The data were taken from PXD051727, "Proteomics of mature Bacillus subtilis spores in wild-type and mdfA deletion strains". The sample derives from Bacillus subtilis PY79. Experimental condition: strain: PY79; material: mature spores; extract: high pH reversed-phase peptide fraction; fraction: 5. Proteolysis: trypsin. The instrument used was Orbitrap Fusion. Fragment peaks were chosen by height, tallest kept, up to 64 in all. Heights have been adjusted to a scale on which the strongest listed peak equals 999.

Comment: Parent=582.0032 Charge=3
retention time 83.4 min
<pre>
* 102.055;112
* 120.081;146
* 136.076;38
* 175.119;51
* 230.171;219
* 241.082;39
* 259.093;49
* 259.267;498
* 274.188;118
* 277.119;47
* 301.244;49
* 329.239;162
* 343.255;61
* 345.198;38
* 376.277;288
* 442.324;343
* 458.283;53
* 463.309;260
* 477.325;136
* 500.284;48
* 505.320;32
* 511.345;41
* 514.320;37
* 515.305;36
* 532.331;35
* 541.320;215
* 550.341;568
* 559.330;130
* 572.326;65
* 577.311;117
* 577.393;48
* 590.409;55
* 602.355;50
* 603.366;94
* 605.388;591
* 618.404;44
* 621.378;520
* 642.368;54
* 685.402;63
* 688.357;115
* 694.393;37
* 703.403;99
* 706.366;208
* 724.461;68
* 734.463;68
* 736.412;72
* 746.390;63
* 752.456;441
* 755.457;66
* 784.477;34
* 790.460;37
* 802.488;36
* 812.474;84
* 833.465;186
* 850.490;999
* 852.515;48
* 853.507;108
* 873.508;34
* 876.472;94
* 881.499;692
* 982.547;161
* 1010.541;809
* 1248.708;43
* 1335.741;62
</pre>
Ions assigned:
y1 +K[TMT6plex]	376.277
y2 +S	463.309
y3 +S	550.341
y4 +A	621.378
y5 +I	734.463
b1 +[TMT6plex]-V	329.239
b2 +I	442.324
b3 +Y	605.388
b4 +F	752.456
b5 +E	881.499
b6 +E	1010.541
y3-H2O	532.331
y4-H2O	603.366
a1	301.244
a3	577.393
a4	724.461
a5	853.507
a6	982.547
internal EE-H2O	241.082
internal EE	259.093
internal FE	277.119
immonium E	102.055
immonium F	120.081
immonium Y	136.076
tag ion	230.171
Shortlist:
#1 [TMT6plex]-VIYFEEIASSK[TMT6plex] [very strong]
Modifications: a TMT 6/10/11-plex tag on the N-terminus and a TMT 6/10/11-plex tag on K11; Calculated mass: 1742.9860 Da; Bond coverage: 10 of 10; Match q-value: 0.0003; Species: Bacillus subtilis; Residues the ladder does not order: none
Probable co-eluting peptide: [TMT6plex]-DLTM[Oxidation]LGLSGIIDPPRPEVR, 4+, precursor 581.82. Ions: y1 175.119, y2 274.188, b2 458.283, y4 500.284, b3 559.330, b4 706.366, y7 850.490, b6 876.472, y11 1248.708, y12 1335.741